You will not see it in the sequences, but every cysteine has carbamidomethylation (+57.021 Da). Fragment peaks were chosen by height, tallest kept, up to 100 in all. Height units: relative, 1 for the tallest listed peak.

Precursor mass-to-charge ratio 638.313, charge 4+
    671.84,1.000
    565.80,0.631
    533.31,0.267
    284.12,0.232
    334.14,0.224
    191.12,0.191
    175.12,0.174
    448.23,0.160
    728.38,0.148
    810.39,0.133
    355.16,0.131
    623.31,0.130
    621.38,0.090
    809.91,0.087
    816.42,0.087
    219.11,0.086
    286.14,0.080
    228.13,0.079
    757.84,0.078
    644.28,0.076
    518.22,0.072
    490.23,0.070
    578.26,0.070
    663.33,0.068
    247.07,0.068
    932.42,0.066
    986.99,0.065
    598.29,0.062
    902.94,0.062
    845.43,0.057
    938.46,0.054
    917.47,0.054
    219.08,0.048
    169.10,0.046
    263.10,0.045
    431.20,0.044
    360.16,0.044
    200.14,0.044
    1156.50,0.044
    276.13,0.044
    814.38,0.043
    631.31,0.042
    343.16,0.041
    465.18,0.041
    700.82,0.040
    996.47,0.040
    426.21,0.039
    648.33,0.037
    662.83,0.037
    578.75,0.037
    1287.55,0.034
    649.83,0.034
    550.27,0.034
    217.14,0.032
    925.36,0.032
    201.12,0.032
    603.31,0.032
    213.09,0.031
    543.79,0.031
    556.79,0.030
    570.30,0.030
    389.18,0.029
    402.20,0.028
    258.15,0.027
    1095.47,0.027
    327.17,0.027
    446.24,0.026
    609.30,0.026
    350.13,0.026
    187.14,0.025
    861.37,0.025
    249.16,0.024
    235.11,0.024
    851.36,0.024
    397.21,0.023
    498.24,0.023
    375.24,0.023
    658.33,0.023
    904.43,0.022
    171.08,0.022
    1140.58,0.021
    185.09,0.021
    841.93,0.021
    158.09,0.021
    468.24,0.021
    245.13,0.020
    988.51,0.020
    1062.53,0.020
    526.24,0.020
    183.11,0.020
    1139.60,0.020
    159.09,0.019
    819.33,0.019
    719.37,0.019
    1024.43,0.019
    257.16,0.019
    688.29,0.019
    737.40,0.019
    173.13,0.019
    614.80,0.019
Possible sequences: {"AFDMLPADAYLPDGRTPADSATVR": "99%"}
Chemical formula: C111H172N30O37S; Share of listed intensity explained: 74%; Protein match: Alkyl hydroperoxide reductase C (SPO3383, Q5LN29); Order not fixed by the main ion series: A1-F2, G14-R15, S20-A21, T22-V23
Fragment matches: 158.09 [y1-NH3], 169.10 [int(PA)], 173.13 [int(TV-CO)], 175.12 [y1], 183.11 [int(TV-H2O)], 185.09 [int(PD-CO)], 191.12 [a2], 201.12 [int(TV)], 213.09 [int(PD)], 217.14 [int(ML-CO)], 219.08 [int(DM-CO)], 219.11 [b2], 235.11 [int(AY)], 245.13 [int(ML)], 247.07 [int(DM)], 257.16 [y2-NH3], 263.10 [int(FD)], 284.12 [int(PAD)], 334.14 [b3], 350.13 [int(DAY)], 355.16 [int(PADA)], 360.16 [int(DML)], 375.24 [y3], 397.21 [int(LPAD)], 426.21 [int(PDGR)], 448.23 [y13^3], 465.18 [b4], 518.22 [int(PADAY)], 533.31 [y5], 550.27 [a5], 556.79 [y11-H2O^2], 565.80 [y11^2], 578.26 [b5], 614.80 [y12-NH3^2], 623.31 [y12^2], 631.31 [y6-NH3], 648.33 [y6], 658.33 [y19^3], 662.83 [y13-H2O^2], 663.33 [y13-NH3^2], 671.84 [y13^2], 719.37 [y7], 728.38 [y14^2], 809.91 [y15^2], 816.42 [y8], 845.43 [y16^2], 861.37 [b8], 902.94 [y17^2], 917.47 [y9], 932.42 [b9], 938.46 [y18^2], 986.99 [y19^2]

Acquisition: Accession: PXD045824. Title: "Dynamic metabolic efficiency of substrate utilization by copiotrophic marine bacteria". The study's record names Alteromonas macleodii and Ruegeria pomeroyi DSS-3. The sample: strain: DSS-3; material: cells; medium: glucose + acetate. The digestion used trypsin. The instrument was Orbitrap Fusion.